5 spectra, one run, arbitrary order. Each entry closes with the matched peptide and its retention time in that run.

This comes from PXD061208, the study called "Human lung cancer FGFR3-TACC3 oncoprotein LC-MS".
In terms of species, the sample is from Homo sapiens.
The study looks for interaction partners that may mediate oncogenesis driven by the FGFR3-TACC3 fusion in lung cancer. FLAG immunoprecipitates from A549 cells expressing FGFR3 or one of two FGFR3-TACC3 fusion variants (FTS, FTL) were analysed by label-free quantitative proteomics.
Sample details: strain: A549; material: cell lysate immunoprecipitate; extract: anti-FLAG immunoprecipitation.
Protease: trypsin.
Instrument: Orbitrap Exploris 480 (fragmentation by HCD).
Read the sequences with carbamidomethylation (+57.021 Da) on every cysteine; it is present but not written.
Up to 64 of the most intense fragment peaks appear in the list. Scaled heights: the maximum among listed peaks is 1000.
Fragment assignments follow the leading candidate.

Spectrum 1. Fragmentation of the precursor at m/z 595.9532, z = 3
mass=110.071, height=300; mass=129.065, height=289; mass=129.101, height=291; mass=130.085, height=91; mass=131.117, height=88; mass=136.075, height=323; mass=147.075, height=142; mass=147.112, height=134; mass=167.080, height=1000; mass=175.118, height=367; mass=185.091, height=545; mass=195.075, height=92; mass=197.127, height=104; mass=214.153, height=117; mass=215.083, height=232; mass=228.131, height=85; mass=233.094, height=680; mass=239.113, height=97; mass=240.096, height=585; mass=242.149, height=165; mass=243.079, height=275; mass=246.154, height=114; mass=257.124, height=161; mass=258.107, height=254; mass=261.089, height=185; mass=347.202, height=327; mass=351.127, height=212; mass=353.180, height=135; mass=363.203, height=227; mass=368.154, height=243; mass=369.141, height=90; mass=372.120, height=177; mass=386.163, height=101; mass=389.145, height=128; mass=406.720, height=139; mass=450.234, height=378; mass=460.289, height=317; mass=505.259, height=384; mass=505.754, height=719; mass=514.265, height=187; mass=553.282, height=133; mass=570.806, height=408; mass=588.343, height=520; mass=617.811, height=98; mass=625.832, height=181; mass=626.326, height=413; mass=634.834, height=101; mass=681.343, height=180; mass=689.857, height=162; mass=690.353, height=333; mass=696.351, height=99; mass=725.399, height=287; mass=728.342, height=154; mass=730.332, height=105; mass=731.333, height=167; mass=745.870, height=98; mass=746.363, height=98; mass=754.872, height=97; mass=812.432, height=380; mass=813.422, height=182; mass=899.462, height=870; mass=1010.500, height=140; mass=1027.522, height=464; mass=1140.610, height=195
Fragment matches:
y1+ +R: 175.118
y2+ +A: 246.154
y3+ +T: 347.202
y4+ +L: 460.289
y5+ +Q: 588.343
y6+ +H: 725.399
y6++: 363.203
y7+ +S: 812.432
y7++: 406.720
y8+ +S: 899.462
y8++: 450.234
y9+ +Q: 1027.522
y9++: 514.265
y10+ +L: 1140.610
y10++: 570.806
y11++ +Q: 634.834
b2+ +EM: 261.089
y9-NH3+: 1010.500
y9-H2O++: 505.259
y9-NH3++: 505.754
y11-H2O++: 625.832
y11-NH3++: 626.326
y12-H2O++: 689.857
y12-NH3++: 690.353
y13-NH3++: 754.872
b2-H2O+: 243.079
b3-H2O+: 372.120
a2+: 233.094
int QL-CO: 214.153
int EQ-H2O: 240.096
int QL: 242.149
int QQ: 257.124
int EQ: 258.107
int EQQ-H2O: 368.154
int EQQ: 386.163
int MEQ: 389.145
Imm-H: 110.071
Proposed peptides:
* EMEQQLQSSHQLTAR (99%)
Retention time: 25.5 min

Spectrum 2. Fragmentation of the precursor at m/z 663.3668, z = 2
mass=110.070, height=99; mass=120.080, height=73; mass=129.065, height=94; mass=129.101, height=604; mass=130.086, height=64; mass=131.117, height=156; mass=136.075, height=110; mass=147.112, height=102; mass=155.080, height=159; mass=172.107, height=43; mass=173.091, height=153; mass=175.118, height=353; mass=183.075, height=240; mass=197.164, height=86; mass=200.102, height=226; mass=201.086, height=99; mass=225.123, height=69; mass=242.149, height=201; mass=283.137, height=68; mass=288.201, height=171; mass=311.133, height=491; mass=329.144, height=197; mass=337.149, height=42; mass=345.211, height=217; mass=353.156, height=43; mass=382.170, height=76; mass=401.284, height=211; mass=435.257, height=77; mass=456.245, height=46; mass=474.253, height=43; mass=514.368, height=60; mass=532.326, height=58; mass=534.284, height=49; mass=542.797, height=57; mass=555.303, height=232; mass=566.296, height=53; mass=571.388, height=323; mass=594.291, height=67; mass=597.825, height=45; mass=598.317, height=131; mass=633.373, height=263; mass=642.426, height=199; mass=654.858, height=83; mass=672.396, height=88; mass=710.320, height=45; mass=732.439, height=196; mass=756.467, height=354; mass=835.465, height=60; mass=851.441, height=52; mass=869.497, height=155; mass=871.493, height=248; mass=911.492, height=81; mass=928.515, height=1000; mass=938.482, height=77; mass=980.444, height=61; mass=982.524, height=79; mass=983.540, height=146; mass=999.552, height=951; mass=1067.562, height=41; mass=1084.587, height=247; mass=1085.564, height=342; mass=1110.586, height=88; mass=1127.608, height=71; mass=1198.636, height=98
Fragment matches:
y1+ +R: 175.118
y2+ +L: 288.201
y3+ +L: 401.284
y4+ +M: 532.326
y5+ +T: 633.373
y6+ +V: 732.439
y7+ +H: 869.497
y8+ +N: 983.540
y9+ +T: 1084.587
y9++: 542.797
b2+ +LQ: 242.149
b5+ +TNH: 594.291
y9-NH3+: 1067.562
y9-NH3++: 534.284
y10-H2O++: 597.825
y10-NH3++: 598.317
b2-NH3+: 225.123
precursor-NH3++: 654.858
int TNH: 353.156
Imm-H: 110.070
Proposed peptides:
* LQTNHVTMLLR (99%)
Another precursor seems to contribute: EAQAGDNAGLLLR [z=2] - b2+ 201.086, b3+ 329.144, y4+ 514.368, y5+ 571.388, y6+ 642.426, y7+ 756.467, y8+ 871.493, y9+ 928.515, y10+ 999.552, y11+ 1127.608
Retention time: 34.4 min

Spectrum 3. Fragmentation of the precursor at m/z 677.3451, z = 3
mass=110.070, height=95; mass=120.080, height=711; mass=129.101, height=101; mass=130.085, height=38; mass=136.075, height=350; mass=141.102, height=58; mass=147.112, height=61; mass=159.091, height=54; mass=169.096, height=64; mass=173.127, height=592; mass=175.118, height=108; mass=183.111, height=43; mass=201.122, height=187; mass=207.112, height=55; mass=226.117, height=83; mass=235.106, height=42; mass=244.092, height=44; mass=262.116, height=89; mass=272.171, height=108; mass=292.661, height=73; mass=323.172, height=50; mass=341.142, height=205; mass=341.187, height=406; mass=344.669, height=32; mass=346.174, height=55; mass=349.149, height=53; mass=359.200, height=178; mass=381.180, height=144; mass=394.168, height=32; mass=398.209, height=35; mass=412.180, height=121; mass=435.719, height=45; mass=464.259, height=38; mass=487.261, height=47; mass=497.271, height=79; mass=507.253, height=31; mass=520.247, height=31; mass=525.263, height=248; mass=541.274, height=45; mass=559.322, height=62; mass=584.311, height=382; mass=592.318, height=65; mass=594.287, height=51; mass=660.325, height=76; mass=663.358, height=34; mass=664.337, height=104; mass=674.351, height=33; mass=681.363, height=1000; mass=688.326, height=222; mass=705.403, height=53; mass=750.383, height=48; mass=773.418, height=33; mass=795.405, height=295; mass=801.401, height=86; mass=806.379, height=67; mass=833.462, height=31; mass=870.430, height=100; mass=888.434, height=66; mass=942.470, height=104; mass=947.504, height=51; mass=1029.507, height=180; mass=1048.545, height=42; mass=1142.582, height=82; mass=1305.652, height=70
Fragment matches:
y1+ +R: 175.118
y3+ +PS: 359.200
y4+ +Q: 487.261
y5+ +P: 584.311
y5++: 292.661
y6+ +P: 681.363
y6++: 341.187
y7+ +N: 795.405
y7++: 398.209
y8+ +F: 942.470
y9+ +S: 1029.507
y10+ +L: 1142.582
y11+ +Y: 1305.652
b2+ +SL: 201.122
b9+: 888.434
y6-H2O+: 663.358
y6-NH3+: 664.337
b2-H2O+: 183.111
b7-H2O+: 594.287
b9-H2O+: 870.430
a2+: 173.127
int PA-CO: 141.102
int PA: 169.096
int SF-CO: 207.112
int PQ: 226.117
int SF: 235.106
int AGD: 244.092
int FN: 262.116
int PPQ: 323.172
int PAGD: 341.142
int SFN: 349.149
int PAGDA: 412.180
int PPQPS: 507.253
int PAGDAL: 525.263
Imm-F: 120.080
Imm-Y: 136.075
Proposed peptides:
* SLPAGDALYLSFNPPQPSR (99%)
Retention time: 50.2 min

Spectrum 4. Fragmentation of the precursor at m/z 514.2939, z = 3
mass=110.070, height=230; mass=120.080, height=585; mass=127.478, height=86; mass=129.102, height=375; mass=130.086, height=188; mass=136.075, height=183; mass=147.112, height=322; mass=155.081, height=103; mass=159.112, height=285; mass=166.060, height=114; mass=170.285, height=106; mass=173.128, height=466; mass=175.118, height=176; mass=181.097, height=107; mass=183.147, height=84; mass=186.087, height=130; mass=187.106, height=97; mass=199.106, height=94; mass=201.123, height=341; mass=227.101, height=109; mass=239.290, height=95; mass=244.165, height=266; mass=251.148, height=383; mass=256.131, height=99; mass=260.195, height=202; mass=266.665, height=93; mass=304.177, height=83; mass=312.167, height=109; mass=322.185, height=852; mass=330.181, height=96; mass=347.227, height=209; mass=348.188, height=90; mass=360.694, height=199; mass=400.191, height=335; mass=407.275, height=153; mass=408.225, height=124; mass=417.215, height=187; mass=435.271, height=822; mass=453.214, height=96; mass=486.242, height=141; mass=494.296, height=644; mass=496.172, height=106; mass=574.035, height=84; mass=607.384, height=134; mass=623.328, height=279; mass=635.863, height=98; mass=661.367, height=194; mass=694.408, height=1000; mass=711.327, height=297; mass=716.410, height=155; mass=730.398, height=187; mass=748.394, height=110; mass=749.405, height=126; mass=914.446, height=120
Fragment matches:
y1+ +K: 147.112
y2+ +L: 260.195
y3+ +S: 347.227
y4+ +F: 494.296
y5+ +I: 607.384
y6+ +S: 694.408
b2+ +IH: 251.148
b3+ +A: 322.185
b4+ +L: 435.271
b5++ +P: 266.665
b6+ +E: 661.367
b7+ +S: 748.394
y1-H2O+: 129.102
y1-NH3+: 130.086
b3-H2O+: 304.177
a4+: 407.275
int SV-CO: 159.112
int SI-CO: 173.128
int SV: 187.106
int PE-CO: 199.106
int SI: 201.123
int PE: 227.101
int SIF-H2O: 330.181
int SIF: 348.188
Imm-H: 110.070
Imm-F: 120.080
Proposed peptides:
* IHALPESVSIFSLK (99%)
Retention time: 47.4 min

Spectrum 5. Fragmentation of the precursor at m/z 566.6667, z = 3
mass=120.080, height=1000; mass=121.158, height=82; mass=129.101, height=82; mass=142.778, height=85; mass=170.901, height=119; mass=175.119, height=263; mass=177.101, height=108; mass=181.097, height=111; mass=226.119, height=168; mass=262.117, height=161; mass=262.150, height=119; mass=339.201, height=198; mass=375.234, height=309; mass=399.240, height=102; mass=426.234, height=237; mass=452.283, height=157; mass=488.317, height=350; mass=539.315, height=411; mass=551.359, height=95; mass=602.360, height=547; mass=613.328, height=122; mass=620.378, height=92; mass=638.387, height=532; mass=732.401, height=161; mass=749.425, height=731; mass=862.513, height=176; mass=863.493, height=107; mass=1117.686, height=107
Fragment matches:
y1+ +R: 175.119
y2+ +S: 262.150
y3+ +L: 375.234
y4+ +L: 488.317
y5+ +N: 602.360
y6+ +F: 749.425
y7+ +L: 862.513
b4+: 426.234
b5+ +L: 539.315
b6+ +V: 638.387
y6-NH3+: 732.401
b6-H2O+: 620.378
int PQ: 226.119
int FN: 262.117
int PQI: 339.201
int PQIL: 452.283
Imm-F: 120.080
Proposed peptides:
* SPQILVPTLFNLLSR (99%)
Retention time: 56.8 min